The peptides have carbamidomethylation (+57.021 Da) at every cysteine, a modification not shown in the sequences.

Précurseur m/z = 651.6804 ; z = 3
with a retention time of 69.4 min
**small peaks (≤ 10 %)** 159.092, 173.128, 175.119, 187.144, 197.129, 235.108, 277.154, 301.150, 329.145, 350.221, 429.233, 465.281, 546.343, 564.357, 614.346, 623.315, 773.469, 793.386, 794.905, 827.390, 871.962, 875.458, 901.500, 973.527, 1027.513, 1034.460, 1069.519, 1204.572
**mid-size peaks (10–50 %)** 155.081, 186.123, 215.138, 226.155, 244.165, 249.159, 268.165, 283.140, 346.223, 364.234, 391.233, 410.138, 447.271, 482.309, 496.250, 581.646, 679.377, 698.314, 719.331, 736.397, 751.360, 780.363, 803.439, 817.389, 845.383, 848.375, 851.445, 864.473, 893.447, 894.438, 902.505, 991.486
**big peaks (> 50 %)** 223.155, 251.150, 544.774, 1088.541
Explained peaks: 244.165 is y2; 391.233 is y3; 793.386 is y6; 894.438 is y7; 991.486 is y8; 496.250 is y8 2+; 1088.541 is y9; 544.774 is y9 2+; 794.905 is y14 2+; 851.445 is y15 2+; 251.150 is b2; 364.234 is b3; 465.281 is b4; 679.377 is b6; 736.397 is b7; 226.155 is y2-H2O; 346.223 is b3-H2O; 447.271 is b4-H2O; 546.343 is b5-H2O; 223.155 is a2; 186.123 is GK internal; 187.144 is IT-CO internal; 197.129 is IT-H2O internal; 215.138 is IT internal; 301.150 is DGK internal; 429.233 is ITVD internal; 698.314 is PPTWSE internal; 159.092 is immonium W
Matches: {"HIITVDGKPPTWSEFPK as its M+1 isotope": "90%"}
Modified residues: none | Elemental formula: C92H138N22O25 | Calculated mass: 1951.0203 Da | Intensity explained: 63% | Stretches of unproven order: H1-I2, V5-D6, W12-E14, P16-K17

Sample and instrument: The biological source of the sample is Homo sapiens. Experimental condition: material: retinal pigment epithelium, organelle-enriched fraction; clinical group: early AMD (Minnesota Grading System stage 2). Digestion of the proteins employed trypsin. MS instrument: Orbitrap Fusion Lumos.